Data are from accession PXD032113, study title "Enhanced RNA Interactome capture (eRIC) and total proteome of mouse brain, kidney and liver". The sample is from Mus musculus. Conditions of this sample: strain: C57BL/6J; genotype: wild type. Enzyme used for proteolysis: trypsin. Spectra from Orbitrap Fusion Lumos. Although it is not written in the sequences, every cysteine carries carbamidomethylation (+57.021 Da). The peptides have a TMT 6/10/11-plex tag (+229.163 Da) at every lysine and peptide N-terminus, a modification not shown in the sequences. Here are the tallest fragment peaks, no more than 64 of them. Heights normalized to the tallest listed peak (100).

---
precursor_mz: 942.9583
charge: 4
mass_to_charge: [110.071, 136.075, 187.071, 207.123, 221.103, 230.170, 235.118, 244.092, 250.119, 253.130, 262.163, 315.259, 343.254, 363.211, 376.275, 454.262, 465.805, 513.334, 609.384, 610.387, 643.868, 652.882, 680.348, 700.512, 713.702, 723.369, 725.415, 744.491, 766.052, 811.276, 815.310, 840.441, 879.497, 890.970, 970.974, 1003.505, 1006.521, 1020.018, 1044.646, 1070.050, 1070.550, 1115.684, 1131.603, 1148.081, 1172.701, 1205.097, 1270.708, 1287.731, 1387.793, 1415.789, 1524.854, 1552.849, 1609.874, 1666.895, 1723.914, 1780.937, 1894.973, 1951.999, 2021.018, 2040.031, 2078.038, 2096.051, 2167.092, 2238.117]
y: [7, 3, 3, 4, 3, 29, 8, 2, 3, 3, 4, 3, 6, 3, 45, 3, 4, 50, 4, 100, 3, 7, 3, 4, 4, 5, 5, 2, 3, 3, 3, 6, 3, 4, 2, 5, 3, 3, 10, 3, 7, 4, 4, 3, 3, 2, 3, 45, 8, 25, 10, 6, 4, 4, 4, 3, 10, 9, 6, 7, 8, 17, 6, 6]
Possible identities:
1. LKTENAGDQHGGGGGGGSGAAGGGGGENYDDPHK (99%)
Mods: only the fixed ones; Chemical formula: C147[13C]12H245N46[15N]3O57; Bonds covered: 27 of 33; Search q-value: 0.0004; Protein: Heterogeneous nuclear ribonucleoprotein L (Hnrnpl, Q8R081); Residues: 61-94; Measured neutral mass: 3767.804 Da; Stretches of unproven order: T3-E4, G25-N28
Ion assignments: imm. H (110.07) | imm. Y (136.08) | GE internal (187.07) | PH-CO internal (207.12) | tag ion (230.17) | PH internal (235.12) | EN internal (244.09) | a1 (315.26) | b1 (343.25) | y4++ (363.21) | y1 (376.28) | b4++ (465.81) | y2 (513.33) | y3 (610.39) | b18+++ (680.35) | b2 (700.51) | y4 (725.42) | y5 (840.44) | b14++ (890.97) | y6 (1003.51) | b18++ (1020.02) | b5 (1044.65) | b6 (1115.68) | b22++ (1148.08) | b7 (1172.70) | b24++ (1205.10) | b8-NH3 (1270.71) | b8 (1287.73) | a9 (1387.79) | b9 (1415.79) | a10 (1524.85) | b10 (1552.85) | b11 (1609.87) | b12 (1666.90) | b13 (1723.91) | b14 (1780.94) | b16 (1894.97) | b17 (1952.00) | b18-H2O (2021.02) | b19-H2O (2078.04) | b19 (2096.05) | b20 (2167.09) | b21 (2238.12)